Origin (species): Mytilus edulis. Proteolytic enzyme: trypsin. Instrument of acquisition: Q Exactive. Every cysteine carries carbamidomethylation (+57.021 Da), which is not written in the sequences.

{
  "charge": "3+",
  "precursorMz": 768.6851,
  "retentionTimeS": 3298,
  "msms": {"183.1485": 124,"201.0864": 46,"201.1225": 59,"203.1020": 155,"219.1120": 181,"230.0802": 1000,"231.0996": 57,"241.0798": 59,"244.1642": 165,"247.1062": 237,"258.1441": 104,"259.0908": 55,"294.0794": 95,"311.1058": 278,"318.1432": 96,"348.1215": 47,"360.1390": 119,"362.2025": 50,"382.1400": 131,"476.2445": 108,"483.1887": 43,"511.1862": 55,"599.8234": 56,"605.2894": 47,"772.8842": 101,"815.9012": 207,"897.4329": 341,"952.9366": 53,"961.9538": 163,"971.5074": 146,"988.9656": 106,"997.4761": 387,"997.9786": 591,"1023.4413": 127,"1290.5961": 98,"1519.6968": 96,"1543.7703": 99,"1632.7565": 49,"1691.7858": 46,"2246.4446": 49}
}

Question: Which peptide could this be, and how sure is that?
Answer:
1) YM(+15.99)AEYSSEEARPGIVENSQK - 99%

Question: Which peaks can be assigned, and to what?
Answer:
247.1062: b2-CH4SO
258.1441: y2-NH3
311.1058: b2
318.1432: b3-CH4SO
348.1215: int M(+15.99)AE
362.2025: y3
382.1400: b3
476.2445: y4
483.1887: a4
511.1862: b4
599.8234: y11²⁺
605.2894: y5
815.9012: y15²⁺
897.4329: y16²⁺
952.9366: y17-H2O²⁺
961.9538: y17²⁺
971.5074: y9
988.9656: y18-NH3²⁺
997.4761: y18²⁺
997.9786: y18²⁺+i
1543.7703: y14

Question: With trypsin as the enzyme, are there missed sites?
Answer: No site was missed.